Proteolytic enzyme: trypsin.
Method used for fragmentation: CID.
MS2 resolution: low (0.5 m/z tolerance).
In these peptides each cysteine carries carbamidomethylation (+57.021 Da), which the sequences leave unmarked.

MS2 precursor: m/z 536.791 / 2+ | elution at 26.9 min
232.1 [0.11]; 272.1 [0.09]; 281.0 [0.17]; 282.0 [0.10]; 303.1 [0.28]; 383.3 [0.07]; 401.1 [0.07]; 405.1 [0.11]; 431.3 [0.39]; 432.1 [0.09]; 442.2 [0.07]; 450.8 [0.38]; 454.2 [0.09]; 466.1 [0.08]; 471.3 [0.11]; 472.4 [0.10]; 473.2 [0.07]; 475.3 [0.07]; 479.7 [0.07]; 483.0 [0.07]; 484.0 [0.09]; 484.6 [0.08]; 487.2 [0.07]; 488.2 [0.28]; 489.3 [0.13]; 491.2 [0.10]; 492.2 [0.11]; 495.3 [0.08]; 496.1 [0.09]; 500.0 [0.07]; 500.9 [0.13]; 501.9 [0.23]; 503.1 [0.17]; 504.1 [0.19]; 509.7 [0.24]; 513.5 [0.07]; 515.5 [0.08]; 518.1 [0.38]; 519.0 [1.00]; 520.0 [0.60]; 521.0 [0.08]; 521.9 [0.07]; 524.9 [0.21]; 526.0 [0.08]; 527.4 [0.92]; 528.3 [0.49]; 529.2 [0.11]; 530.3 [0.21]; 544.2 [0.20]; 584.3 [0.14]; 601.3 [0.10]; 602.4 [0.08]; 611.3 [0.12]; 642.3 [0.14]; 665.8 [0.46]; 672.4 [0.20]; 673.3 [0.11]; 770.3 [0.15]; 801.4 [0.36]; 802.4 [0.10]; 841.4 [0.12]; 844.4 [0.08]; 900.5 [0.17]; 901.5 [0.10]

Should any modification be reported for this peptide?
Modifications to report: none.

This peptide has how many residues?
10 residues long.

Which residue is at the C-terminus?
Arginine, written R.

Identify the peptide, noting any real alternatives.
TAVEQLQAGR
Confidence in the match: 99%

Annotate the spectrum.
232.1 y2, 272.1 b3, 303.1 y3, 383.3 b4-18, 401.1 b4, 431.3 y4, 432.1 y4 iso1, 450.8 y8^2+, 527.4 prec-18^2+, 544.2 y5, 642.3 b6, 672.4 y6, 673.3 y6 iso1, 770.3 b7, 801.4 y7, 802.4 y7 iso1, 841.4 b8, 900.5 y8, 901.5 y8 iso1

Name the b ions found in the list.
b3, b4, b6, b7 and b8.